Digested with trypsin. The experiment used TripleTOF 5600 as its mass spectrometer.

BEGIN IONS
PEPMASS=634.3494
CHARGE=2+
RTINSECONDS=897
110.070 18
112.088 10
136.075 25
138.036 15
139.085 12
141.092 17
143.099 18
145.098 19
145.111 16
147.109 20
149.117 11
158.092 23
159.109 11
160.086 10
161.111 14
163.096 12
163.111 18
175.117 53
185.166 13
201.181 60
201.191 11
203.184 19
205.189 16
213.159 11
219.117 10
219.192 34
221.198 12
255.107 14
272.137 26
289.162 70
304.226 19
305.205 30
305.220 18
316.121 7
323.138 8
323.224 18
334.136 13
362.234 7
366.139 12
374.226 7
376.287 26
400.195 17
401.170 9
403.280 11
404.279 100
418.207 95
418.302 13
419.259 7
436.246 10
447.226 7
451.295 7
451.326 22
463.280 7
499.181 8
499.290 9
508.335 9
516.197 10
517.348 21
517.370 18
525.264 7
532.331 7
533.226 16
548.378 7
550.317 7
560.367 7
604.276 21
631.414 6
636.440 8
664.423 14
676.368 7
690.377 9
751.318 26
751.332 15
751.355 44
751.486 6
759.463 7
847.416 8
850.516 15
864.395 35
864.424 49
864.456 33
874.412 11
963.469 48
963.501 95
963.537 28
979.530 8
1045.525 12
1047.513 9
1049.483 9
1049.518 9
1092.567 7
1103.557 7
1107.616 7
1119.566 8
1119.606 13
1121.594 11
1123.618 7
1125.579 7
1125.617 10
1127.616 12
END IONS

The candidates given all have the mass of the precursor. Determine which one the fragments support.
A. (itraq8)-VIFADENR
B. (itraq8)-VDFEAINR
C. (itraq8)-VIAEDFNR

(itraq8)-VIFADENR, labeled A. The number of matched b and y ions is 11 for A, 5 for B and 7 for C.

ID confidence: secure, 99%
Assignments:
112.088 immonium R-17
158.092 y1-17
175.117 y1
272.137 y2-17
289.162 y2
334.136 int FAD
376.287 a1
400.195 y3-18
401.170 y3-17
404.279 b1
418.207 y3
516.197 y4-17
517.370 b2
533.226 y4
604.276 y5
636.440 a3
664.423 b3
751.332 y6
864.424 y7
979.530 b6